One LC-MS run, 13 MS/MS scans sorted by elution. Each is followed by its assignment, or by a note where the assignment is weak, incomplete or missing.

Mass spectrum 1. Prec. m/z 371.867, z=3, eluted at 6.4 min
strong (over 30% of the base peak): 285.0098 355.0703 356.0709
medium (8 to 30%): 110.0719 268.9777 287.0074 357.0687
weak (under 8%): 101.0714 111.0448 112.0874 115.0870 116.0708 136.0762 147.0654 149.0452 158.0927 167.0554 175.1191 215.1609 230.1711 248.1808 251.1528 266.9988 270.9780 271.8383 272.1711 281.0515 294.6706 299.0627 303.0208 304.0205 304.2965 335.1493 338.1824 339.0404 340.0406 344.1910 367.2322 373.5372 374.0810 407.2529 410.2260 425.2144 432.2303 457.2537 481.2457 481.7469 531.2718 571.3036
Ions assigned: 175.1191 y1 | 338.1824 y2 | 425.2144 y3 | 251.1528 b2^2 | 294.6706 b3^2 | 158.0927 y1-17 | 571.3036 b3-17 | 112.0874 immonium R-17 | 136.0762 immonium Y | 230.1711 whole tag
Sequence: [TMT6plex]-RDSTSYR (strong)

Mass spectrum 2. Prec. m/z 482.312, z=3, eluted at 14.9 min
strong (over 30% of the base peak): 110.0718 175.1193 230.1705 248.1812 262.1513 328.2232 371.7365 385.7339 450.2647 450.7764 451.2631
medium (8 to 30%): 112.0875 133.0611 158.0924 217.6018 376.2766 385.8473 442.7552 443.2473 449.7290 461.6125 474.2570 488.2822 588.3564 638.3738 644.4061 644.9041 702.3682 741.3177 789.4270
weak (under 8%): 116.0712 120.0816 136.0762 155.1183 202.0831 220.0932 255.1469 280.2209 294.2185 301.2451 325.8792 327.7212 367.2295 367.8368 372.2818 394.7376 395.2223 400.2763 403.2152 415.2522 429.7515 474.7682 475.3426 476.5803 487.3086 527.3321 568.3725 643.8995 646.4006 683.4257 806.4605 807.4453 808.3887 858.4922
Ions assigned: 175.1193 y1 | 527.3321 y5 | 858.4922 y8 | 429.7515 y8^2 | 294.2185 b1^2 | 158.0924 y1-17 | 255.1469 y2-17 | 110.0718 immonium H | 112.0875 immonium R-17 | 230.1705 whole tag
Sequence: [TMT6plex]-K[TMT6plex]PPHGVVPR (strong)

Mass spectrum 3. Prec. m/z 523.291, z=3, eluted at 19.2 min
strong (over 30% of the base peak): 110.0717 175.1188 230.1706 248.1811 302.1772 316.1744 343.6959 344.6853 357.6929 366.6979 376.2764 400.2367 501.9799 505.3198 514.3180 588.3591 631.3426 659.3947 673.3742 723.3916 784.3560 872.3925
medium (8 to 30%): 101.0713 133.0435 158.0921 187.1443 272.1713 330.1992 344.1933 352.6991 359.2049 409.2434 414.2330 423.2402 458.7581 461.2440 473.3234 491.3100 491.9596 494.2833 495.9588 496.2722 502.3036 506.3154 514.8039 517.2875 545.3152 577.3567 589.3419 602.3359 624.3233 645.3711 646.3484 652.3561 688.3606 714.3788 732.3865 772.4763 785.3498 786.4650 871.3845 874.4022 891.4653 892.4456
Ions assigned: 376.2764 y1 | 505.3198 y2 | 652.3561 y3 | 723.3916 y4 | 494.2833 b2 | 631.3426 b3 | 316.1744 b3^2 | 732.3865 b4 | 366.6979 b4^2 | 423.2402 b5^2 | 458.7581 b6^2 | 588.3591 y3-64 | 659.3947 y4-64 | 772.4763 y5-64 | 714.3788 b4-18 | 357.6929 b4-18^2 | 414.2330 b5-18^2 | 517.2875 p-18^3 | 110.0717 immonium H | 230.1706 whole tag
Sequence: [TMT6plex]-YTHTIAM[Oxidation]EK[TMT6plex] (very strong)

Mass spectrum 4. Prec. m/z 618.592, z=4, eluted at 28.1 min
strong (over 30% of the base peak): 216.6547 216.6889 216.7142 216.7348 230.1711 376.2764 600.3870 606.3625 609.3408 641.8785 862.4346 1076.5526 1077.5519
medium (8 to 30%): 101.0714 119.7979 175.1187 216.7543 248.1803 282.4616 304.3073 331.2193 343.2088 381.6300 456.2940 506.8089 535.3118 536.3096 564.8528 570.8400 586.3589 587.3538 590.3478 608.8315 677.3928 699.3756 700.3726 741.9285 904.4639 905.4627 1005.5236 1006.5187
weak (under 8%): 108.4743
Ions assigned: 175.1187 y1 | 343.2088 y3 | 456.2940 y4 | 862.4346 y8 | 506.8089 b6^2 | 570.8400 b8^2 | 606.3625 b9^2 | 641.8785 b10^2 | 677.3928 b11^2 | 905.4627 y19-18^2 | 101.0714 immonium Q | 230.1711 whole tag
Sequence: [TMT6plex]-K[TMT6plex]GPEAAGAAAAQQGGYEIPAR (strong)

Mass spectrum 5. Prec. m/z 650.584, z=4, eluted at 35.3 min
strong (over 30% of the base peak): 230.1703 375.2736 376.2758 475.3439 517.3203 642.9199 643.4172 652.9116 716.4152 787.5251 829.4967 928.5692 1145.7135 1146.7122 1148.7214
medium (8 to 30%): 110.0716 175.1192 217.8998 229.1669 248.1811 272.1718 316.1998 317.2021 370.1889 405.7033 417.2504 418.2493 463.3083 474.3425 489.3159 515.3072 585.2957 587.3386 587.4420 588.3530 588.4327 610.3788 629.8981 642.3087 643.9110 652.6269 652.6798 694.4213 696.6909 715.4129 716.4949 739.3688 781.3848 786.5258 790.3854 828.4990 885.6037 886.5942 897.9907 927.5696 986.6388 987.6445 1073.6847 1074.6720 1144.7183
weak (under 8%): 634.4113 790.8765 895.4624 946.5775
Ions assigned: 175.1192 y1 | 272.1718 y2 | 585.2957 y5 | 642.3087 y6 | 739.3688 y7 | 370.1889 y7^2 | 405.7033 y8^2 | 790.3854 b13^2 | 895.4624 b15^2 | 781.3848 b13-18^2 | 110.0716 immonium H | 230.1703 whole tag
Sequence: [TMT6plex]-GALSLC[Carbamidomethyl]QPSHPDSPLAPGPSEPR (strong)

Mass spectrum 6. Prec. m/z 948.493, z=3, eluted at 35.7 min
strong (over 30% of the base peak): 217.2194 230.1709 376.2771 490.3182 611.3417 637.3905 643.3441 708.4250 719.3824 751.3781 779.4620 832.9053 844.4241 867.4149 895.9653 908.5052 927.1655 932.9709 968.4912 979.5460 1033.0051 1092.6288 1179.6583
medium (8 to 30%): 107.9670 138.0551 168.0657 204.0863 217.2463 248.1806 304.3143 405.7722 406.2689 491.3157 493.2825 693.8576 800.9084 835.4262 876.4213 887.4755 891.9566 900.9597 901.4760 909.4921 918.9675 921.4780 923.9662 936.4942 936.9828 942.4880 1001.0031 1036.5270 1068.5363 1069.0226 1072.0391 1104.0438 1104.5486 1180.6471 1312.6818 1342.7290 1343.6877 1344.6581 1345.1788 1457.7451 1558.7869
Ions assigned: 376.2771 y1 | 490.3182 y2 | 637.3905 y3 | 708.4250 y4 | 779.4620 y5 | 908.5052 y6 | 979.5460 y7 | 1092.6288 y8 | 1179.6583 y9 | 1342.7290 y10 | 1457.7451 y11 | 1558.7869 y12 | 493.2825 b4^2 | 643.3441 b7^2 | 693.8576 b8^2 | 751.3781 b9^2 | 832.9053 b10^2 | 876.4213 b11^2 | 932.9709 b12^2 | 968.4912 b13^2 | 1033.0051 b14^2 | 1068.5363 b15^2 | 1104.0438 b16^2 | 867.4149 b11-18^2 | 923.9662 b12-18^2 | 927.1655 p-64^3 | 942.4880 p-18^3 | 230.1709 whole tag | 1104.5486 b16^2 13C
Sequence: [TMT6plex]-NK[TMT6plex]HM[Oxidation]NADTDYSIAEAAFNK[TMT6plex] (very strong)

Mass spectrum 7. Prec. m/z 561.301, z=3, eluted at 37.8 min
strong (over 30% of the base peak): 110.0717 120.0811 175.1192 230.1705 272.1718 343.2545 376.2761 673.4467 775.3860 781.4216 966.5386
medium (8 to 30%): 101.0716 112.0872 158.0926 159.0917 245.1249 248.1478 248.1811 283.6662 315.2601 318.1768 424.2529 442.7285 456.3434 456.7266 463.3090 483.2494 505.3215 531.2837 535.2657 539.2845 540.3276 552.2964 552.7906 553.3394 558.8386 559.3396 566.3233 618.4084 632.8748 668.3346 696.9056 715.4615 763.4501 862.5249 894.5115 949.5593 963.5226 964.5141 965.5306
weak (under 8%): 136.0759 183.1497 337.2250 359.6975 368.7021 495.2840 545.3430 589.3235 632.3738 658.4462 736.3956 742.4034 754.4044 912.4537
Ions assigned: 175.1192 y1 | 272.1718 y2 | 742.4034 y6 | 424.2529 b2 | 495.2840 b3 | 248.1478 b3^2 | 566.3233 b4 | 283.6662 b4^2 | 754.4044 b6 | 535.2657 b8^2 | 158.0926 y1-17 | 318.1768 b5-18^2 | 736.3956 b6-18 | 368.7021 b6-18^2 | 110.0717 immonium H | 112.0872 immonium R-17 | 159.0917 immonium W | 230.1705 whole tag
Sequence: [TMT6plex]-GHAASTWELLDPR (very strong)

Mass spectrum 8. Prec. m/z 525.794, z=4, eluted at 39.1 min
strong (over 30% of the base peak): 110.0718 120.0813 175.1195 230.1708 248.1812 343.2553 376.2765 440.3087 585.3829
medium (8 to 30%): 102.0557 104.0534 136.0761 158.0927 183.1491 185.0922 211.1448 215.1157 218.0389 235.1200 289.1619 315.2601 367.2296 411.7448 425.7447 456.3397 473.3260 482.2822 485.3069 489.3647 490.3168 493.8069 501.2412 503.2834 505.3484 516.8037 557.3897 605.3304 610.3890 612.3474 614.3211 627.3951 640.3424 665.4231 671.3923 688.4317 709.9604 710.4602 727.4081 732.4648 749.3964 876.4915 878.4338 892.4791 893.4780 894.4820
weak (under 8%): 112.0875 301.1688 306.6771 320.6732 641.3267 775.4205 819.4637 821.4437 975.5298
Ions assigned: 376.2765 y1 | 490.3168 y2 | 343.2553 b1 | 456.3397 b2 | 585.3829 b3 | 975.5298 b6 | 605.3304 b8^2 | 775.4205 y5-17 | 315.2601 a1 | 557.3897 a3 | 102.0557 immonium E | 110.0718 immonium H | 120.0813 immonium F | 230.1708 whole tag
Sequence: [TMT6plex]-ILEFENPHVTSNNK[TMT6plex] (very strong)

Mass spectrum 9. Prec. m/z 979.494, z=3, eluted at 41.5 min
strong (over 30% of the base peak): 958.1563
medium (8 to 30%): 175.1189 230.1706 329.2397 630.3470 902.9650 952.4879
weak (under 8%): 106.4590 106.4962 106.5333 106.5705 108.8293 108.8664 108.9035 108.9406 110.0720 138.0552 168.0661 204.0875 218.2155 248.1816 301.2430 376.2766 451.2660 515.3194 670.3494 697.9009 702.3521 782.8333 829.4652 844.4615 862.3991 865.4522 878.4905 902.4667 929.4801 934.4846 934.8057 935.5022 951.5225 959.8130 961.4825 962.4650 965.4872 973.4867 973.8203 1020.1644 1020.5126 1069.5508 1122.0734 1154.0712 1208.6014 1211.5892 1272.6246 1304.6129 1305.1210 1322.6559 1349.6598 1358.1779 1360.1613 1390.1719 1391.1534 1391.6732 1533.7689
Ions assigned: 175.1189 y1 | 451.2660 y3 | 1208.6014 y9 | 1533.7689 y12 | 902.4667 y14^2 | 1154.0712 y18^2 | 1211.5892 y19^2 | 1304.6129 y20^2 | 329.2397 b1 | 515.3194 b2 | 630.3470 b3 | 702.3521 b9^2 | 1122.0734 y18-64^2 | 1272.6246 y20-64^2 | 1069.5508 b7-64 | 301.2430 a1 | 958.1563 p-64^3 | 973.4867 p-18^3 | 973.8203 p-17^3 | 110.0720 immonium H | 230.1706 whole tag | 902.9650 y14^2 13C | 1305.1210 y20^2 13C
Sequence: [TMT6plex]-VWDLNM[Oxidation]ENRPVETYQVHEYLR (strong)

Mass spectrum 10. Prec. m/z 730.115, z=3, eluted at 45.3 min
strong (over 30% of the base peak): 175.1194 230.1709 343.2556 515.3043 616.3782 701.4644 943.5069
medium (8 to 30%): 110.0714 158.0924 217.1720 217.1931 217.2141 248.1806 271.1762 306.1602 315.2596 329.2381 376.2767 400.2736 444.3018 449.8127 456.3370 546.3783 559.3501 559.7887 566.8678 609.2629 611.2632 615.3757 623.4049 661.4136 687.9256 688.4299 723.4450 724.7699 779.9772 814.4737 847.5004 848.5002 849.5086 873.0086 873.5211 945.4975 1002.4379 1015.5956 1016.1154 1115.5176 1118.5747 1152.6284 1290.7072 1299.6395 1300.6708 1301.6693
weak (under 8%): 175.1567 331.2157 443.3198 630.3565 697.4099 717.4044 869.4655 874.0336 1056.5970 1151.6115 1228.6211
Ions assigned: 175.1194 y1 | 630.3565 y5 | 814.4737 y7 | 943.5069 y8 | 1056.5970 y9 | 1290.7072 y11 | 873.0086 y13^2 | 331.2157 b1 | 444.3018 b2 | 449.8127 b4^2 | 566.8678 b6^2 | 623.4049 b7^2 | 687.9256 b8^2 | 723.4450 b9^2 | 779.9772 b10^2 | 158.0924 y1-17 | 271.1762 y2-17 | 110.0714 immonium H | 230.1709 whole tag | 688.4299 b8^2 13C
Sequence: [TMT6plex]-TLPK[TMT6plex]PHLEAIVENLR (very strong)

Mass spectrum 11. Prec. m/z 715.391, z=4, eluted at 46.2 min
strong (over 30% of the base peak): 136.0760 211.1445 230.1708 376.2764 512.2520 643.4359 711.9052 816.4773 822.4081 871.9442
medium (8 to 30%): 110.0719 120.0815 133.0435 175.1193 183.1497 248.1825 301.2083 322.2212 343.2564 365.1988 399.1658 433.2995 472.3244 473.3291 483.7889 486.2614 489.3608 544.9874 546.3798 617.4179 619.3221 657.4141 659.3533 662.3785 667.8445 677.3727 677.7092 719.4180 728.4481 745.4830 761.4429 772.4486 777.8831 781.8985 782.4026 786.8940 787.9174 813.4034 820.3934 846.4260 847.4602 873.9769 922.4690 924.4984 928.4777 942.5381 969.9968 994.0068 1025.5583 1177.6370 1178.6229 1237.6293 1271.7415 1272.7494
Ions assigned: 376.2764 y1 | 433.2995 y2 | 546.3798 y3 | 643.4359 y4 | 322.2212 y4^2 | 343.2564 b1 | 786.8940 b12^2 | 822.4081 b13^2 | 871.9442 b14^2 | 928.4777 b15^2 | 777.8831 b12-18^2 | 813.4034 b13-18^2 | 969.9968 b16-18^2 | 110.0719 immonium H | 133.0435 immonium C(cam) | 136.0760 immonium Y | 230.1708 whole tag
Sequence: [TMT6plex]-LQYTHPLC[Carbamidomethyl]EGGSAVLTC[Carbamidomethyl]VPLGK[TMT6plex] (strong)

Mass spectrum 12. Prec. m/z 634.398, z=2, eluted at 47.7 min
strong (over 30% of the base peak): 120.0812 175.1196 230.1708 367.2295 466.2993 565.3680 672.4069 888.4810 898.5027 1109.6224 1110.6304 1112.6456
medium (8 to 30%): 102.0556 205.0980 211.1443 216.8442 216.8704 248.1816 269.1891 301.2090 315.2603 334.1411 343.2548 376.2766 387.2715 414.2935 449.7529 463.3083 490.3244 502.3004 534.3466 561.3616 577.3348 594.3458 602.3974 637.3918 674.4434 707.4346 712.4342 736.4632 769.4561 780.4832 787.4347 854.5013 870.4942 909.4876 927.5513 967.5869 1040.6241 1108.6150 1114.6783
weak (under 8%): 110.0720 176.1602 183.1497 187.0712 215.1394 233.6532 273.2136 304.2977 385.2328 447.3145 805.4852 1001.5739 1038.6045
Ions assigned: 376.2766 y1 | 463.3083 y2 | 594.3458 y3 | 707.4346 y4 | 854.5013 y5 | 967.5869 y6 | 301.2090 b1 | 414.2935 b2 | 561.3616 b3 | 674.4434 b4 | 805.4852 b5 | 273.2136 a1 | 120.0812 immonium F | 230.1708 whole tag
Sequence: [TMT6plex]-ALFLMSK[TMT6plex] (very strong)

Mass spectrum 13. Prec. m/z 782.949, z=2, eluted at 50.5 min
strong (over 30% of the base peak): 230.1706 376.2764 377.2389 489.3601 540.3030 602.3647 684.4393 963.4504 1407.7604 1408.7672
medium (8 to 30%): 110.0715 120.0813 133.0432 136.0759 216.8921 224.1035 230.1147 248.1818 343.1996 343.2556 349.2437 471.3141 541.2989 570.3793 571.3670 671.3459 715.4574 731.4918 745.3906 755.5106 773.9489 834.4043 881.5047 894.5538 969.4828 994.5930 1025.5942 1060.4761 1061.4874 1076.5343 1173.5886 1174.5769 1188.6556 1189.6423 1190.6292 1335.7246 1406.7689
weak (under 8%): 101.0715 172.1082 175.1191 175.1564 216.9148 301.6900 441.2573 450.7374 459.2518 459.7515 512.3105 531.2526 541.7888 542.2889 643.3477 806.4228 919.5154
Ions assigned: 376.2764 y1 | 489.3601 y2 | 731.4918 y4 | 894.5538 y5 | 1025.5942 y6 | 1188.6556 y7 | 377.2389 b1 | 540.3030 b2 | 671.3459 b3 | 834.4043 b4 | 963.4504 b5 | 1076.5343 b6 | 349.2437 a1 | 512.3105 a2 | 643.3477 a3 | 773.9489 p-18^2 | 120.0813 immonium F | 136.0759 immonium Y | 230.1706 whole tag
Sequence: [TMT6plex]-FYMYEILK[TMT6plex] (weak); [TMT6plex]-FYMYELLK[TMT6plex] (weak)
These differ only by I and L, which have the same mass.

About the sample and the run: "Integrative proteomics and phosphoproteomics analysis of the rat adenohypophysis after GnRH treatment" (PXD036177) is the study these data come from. Sampled organism(s): Rattus norvegicus. The study asks how gonadotropin-releasing hormone (GnRH) stimulation changes protein abundance and protein phosphorylation in the rat adenohypophysis, in relation to FSH synthesis and secretion. Male rats received a GnRH analog (gonadorelin) or served as negative controls, three pooled replicates per group. Samples were TMT-labelled, combined, fractionated by high-pH HPLC and analysed for the proteome and an IMAC-enriched phosphoproteome. Sample details: material: adenohypophysis; multiplexed conditions: negative control and GnRH (gonadorelin) treated. The protein sample was treated with trypsin for digestion. Spectra were acquired by HCD fragmentation; the instrument was Q Exactive HF.